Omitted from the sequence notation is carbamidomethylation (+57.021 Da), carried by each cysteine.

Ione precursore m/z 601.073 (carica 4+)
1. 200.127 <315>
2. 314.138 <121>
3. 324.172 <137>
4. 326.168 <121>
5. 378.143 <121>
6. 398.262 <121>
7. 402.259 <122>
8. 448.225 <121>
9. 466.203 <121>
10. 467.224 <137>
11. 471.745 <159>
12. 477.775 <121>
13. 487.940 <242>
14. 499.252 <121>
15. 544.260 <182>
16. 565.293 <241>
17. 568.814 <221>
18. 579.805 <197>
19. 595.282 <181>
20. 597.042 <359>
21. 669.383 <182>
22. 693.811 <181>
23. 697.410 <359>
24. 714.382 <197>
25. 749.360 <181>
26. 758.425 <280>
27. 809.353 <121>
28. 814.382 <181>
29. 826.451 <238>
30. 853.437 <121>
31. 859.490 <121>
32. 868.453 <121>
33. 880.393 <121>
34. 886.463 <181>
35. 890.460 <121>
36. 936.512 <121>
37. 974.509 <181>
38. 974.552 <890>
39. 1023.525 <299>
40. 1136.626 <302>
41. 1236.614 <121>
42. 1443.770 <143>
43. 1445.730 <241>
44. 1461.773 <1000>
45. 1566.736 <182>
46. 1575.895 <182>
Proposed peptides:
  ARLELNENPDILHQDIQQVR | 90%
Monoisotopic mass: 2400.2510 Da | Matched intensity: 34% | Bonds covered: 7 of 19 | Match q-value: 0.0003 | Protein match: Clavesin-1 (Clvs1, Q9D4C9) | Protein's organism: Mus musculus
What each peak is: 758.425: y6, 886.463: y7 +Q, 1023.525: y8 +H, 1136.626: y9 +L, 568.814: y9++, 1461.773: y12 +PDI, 487.940: y12+++, 697.410: b6, 826.451: b7 +E, 868.453: y7-H2O, 1443.770: y12-H2O

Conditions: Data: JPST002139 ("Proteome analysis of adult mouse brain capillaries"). The sample material stems from Mus musculus. Recorded for this sample: time: adult. Proteins were subjected to digestion with trypsin. Mass spectrometer: TripleTOF 5600.